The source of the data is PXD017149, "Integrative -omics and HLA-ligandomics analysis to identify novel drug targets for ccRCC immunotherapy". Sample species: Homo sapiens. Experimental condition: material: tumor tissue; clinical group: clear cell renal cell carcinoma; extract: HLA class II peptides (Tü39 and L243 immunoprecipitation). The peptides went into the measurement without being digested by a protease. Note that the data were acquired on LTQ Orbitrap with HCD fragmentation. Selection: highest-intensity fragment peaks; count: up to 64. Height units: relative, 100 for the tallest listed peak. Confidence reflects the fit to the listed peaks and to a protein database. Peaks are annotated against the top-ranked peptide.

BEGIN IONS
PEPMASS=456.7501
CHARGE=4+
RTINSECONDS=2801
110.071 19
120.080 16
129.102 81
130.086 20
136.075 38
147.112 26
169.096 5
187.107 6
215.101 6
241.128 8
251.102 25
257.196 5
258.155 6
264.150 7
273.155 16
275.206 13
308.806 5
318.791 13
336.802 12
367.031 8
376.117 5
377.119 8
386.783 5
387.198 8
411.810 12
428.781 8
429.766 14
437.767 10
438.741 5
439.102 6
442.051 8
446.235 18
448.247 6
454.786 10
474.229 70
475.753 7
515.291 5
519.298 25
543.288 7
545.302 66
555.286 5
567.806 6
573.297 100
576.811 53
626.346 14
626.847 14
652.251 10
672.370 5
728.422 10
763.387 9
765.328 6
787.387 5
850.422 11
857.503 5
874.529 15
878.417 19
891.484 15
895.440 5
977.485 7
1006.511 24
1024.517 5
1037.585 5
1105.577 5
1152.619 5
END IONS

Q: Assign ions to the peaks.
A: y1-H2O+ at 129.102, y1-NH3+ at 130.086, imm Y at 136.075, y1+ at 147.112, internal SV-H2O at 169.096, internal SV at 187.107, internal VD at 215.101, b2-NH3+ at 241.128, y2-H2O+ at 257.196, b2+ at 258.155, y2+ at 275.206, b3+ at 387.198, y7++ at 437.767, a4+ at 446.235, b4+ at 474.229, y8++ at 519.298, a5+ at 545.302, b5-H2O+ at 555.286, y9-H2O++ at 567.806, b5+ at 573.297, y9++ at 576.811, y10++ at 626.346, y10++ M+1 at 626.847, b6+ at 672.370, b7+ at 787.387, y7-NH3+ at 857.503, y7+ at 874.529, y8+ at 1037.585, y9+ at 1152.619

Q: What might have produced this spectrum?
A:
1. TRESVVDYCNRLLKK, almost certain